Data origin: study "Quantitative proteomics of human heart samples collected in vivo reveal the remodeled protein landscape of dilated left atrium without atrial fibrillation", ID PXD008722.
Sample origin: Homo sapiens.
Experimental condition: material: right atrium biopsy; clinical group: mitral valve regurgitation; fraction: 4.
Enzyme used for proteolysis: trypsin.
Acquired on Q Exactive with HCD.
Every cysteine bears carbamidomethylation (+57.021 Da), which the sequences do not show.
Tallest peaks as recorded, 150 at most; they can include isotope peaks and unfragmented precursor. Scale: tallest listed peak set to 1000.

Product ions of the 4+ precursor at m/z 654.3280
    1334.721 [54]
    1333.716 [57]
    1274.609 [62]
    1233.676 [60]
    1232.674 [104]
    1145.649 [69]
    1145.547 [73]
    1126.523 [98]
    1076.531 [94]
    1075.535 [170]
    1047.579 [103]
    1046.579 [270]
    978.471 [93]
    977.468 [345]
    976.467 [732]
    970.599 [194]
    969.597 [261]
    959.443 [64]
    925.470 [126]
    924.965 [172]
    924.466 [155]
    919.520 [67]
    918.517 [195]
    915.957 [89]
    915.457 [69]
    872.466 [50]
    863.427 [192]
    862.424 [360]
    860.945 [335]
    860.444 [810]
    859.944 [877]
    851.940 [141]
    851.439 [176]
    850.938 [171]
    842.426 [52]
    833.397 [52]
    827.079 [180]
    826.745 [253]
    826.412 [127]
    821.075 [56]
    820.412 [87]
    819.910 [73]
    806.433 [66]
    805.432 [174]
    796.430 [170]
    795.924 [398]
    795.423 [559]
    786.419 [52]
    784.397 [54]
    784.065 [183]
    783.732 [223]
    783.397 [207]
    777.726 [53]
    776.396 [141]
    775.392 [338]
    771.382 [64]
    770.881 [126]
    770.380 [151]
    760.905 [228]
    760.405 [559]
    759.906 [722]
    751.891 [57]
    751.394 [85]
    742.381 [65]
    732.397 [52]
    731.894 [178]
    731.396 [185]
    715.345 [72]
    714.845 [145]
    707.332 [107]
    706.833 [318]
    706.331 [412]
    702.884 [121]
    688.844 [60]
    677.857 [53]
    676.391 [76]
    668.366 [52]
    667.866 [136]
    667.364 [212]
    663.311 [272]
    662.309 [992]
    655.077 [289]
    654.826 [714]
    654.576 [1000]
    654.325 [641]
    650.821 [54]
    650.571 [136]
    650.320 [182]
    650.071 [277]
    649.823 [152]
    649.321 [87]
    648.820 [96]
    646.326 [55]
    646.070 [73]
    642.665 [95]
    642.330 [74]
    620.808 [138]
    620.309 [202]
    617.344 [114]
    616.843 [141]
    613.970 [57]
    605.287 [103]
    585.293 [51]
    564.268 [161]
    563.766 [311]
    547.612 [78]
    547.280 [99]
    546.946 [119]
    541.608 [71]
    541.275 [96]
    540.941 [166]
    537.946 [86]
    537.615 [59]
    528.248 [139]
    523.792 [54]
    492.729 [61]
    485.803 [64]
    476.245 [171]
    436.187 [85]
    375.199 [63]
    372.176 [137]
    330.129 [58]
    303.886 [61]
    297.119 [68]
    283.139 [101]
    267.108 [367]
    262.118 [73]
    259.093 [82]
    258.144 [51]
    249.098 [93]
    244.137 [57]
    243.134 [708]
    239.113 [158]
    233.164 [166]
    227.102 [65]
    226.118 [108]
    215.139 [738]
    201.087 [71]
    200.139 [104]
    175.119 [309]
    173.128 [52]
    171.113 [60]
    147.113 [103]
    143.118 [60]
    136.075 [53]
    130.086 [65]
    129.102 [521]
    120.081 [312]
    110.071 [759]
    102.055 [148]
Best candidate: HEGFERDLAALGDKVNSLGETAER
Assignment confidence: firm
Modifications: none
Chemical formula: C110H176N34O40
Monoisotopic mass: 2613.2783 Da
Mass error: +1.8 ppm
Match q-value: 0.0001
Source protein: Spectrin alpha chain, non-erythrocytic 1 (SPTAN1, Q13813)
Position in protein: 1275-1298
Species: Homo sapiens
Marked peaks: 175.119 is y1; 375.199 is y3; 476.245 is y4; 605.287 is y5; 662.309 is y6; 775.392 is y7; 862.424 is y8; 976.467 is y9; 1075.535 is y10; 872.466 is y17++; 783.397 is y22+++; 826.412 is y23+++; 267.108 is b2; 436.187 is b7++; 492.729 is b8++; 528.248 is b9++; 1126.523 is b10; 563.766 is b10++; 620.309 is b11++; 648.820 is b12++; 706.331 is b13++; 770.380 is b14++; 819.910 is b15++; 546.946 is b15+++; 613.970 is b17+++; 959.443 is y9-NH3; 249.098 is b2-H2O; 239.113 is a2; 649.823 is parent-H2O++++; 650.071 is parent-NH3++++; 654.325 is parent++++; 143.118 is int(LG-CO); 171.113 is int(LG); 201.087 is int(AE); 258.144 is int(SLG); 102.055 is immonium E; 110.071 is immonium H; 120.081 is immonium F; 547.280 is b15+++ iso1; 547.612 is b15+++ iso2; 564.268 is b10++ iso1; 620.808 is b11++ iso1; 649.321 is b12++ iso1; 650.320 is parent-NH3++++ iso1; 650.571 is parent-NH3++++ iso2; 650.821 is parent-NH3++++ iso3; 654.576 is parent++++ iso1; 654.826 is parent++++ iso2; 655.077 is parent++++ iso3; 663.311 is y6 iso1; 706.833 is b13++ iso1; 707.332 is b13++ iso2; 770.881 is b14++ iso1; 771.382 is b14++ iso2; 776.396 is y7 iso1; 783.732 is y22+++ iso1; 784.065 is y22+++ iso2; 784.397 is y22+++ iso3; 820.412 is b15++ iso1; 826.745 is y23+++ iso1; 827.079 is y23+++ iso2; 863.427 is y8 iso1; 977.468 is y9 iso1; 978.471 is y9 iso2; 1076.531 is y10 iso1
Apparently also in the isolation window: LEEAGGATSVQIEMNKKR, 3+, precursor 654.34. Ions: 243.134 is b2; 372.176 is b3; 676.391 is y5; 805.432 is y6; 918.517 is y7; 1046.579 is y8; 1145.649 is y9; 1232.674 is y10; 1333.716 is y11